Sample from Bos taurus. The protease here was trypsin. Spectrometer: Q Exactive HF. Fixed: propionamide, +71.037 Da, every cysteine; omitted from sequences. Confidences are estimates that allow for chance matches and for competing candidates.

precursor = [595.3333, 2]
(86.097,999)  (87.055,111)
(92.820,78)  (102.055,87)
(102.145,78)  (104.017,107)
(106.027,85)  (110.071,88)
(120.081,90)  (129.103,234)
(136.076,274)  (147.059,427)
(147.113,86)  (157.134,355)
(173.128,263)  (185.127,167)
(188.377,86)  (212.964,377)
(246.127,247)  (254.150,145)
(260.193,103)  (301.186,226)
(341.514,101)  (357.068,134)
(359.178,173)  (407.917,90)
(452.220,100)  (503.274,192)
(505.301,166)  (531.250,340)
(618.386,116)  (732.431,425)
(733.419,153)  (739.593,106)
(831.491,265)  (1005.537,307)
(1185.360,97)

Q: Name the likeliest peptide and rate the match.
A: LACVNISASLK (very strong)

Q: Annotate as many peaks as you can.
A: 86.097 = L/I immonium, 87.055 = N immonium, 129.103 = y1-H2O, 147.113 = y1, 157.134 = a2, 185.127 = b2, 260.193 = y2, 301.186 = y6-NH3^2+, 359.178 = b3, 503.274 = y9^2+, 505.301 = y5, 618.386 = y6, 732.431 = y7, 831.491 = y8, 1005.537 = y9

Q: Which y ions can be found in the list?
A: y1, y2, y5, y6, y7, y8 and y9.

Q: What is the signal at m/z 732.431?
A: The peak at m/z 732.431 is the ion y7, which here means the last 7 residues (NISASLK), charge 1+.

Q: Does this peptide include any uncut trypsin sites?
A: No missed cleavages.